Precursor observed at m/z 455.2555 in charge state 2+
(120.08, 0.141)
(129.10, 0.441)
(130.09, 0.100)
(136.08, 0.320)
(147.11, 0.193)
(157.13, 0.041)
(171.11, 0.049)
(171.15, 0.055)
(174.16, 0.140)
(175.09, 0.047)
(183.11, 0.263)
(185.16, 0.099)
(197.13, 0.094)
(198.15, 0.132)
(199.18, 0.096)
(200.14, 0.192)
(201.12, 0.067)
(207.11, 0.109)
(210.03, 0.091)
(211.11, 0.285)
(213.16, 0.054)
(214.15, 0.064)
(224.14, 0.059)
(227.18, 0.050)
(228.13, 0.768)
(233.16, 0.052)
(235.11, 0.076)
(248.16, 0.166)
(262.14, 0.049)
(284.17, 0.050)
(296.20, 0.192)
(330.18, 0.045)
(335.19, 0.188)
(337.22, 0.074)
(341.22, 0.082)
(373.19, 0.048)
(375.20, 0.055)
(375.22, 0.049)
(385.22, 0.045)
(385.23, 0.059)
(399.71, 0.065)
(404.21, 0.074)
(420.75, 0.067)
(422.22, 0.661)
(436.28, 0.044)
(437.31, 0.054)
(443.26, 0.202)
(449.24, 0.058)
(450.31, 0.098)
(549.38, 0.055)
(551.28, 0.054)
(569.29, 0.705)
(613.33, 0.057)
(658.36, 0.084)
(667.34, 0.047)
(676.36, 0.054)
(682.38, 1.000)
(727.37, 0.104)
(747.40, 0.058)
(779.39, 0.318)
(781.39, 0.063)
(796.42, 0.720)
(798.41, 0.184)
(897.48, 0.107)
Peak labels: [(147.11, "y1"), (248.16, "y2"), (335.19, "y3"), (422.22, "y4"), (569.29, "y5"), (682.38, "y6"), (796.42, "y7"), (228.13, "b2"), (341.22, "b3"), (129.10, "y1-18"), (130.09, "y1-17"), (404.21, "y4-18"), (551.28, "y5-18"), (779.39, "y7-17"), (211.11, "b2-17"), (200.14, "a2"), (207.11, "internal FS-28"), (235.11, "internal FS"), (375.20, "internal NLF"), (120.08, "immonium F")]
First choice: LNLFSSTK
Posterior probability: 99%
Modifications: none | Formula: C41H68N10O13 | Calculated monoisotopic mass: 908.4967 Da | Mass error: -0.3 ppm | Share of listed intensity explained: 63% | Bonds covered: 7 of 7 | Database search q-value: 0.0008 | From protein: Isocitrate dehydrogenase [NADP] (IDP2, A0A1D8PS79) | Protein's organism: Candida albicans | Measured neutral mass: 908.496 Da

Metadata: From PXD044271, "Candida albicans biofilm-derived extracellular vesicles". The sample derives from Candida albicans. Proteomic identification of proteins carried by extracellular vesicles isolated from 48-h biofilms of Candida albicans, used to study the vesicles' roles in caspofungin tolerance, biofilm detachment and proteolytic activity. The deposited run covers vesicles from strain SC5314. Recorded for this sample: strain: SC5314; material: biofilm-derived extracellular vesicles; medium: RPMI 1640 with HEPES; time: 48 h biofilm growth. Digestion protease: trypsin. Instrument used: Q Exactive HF.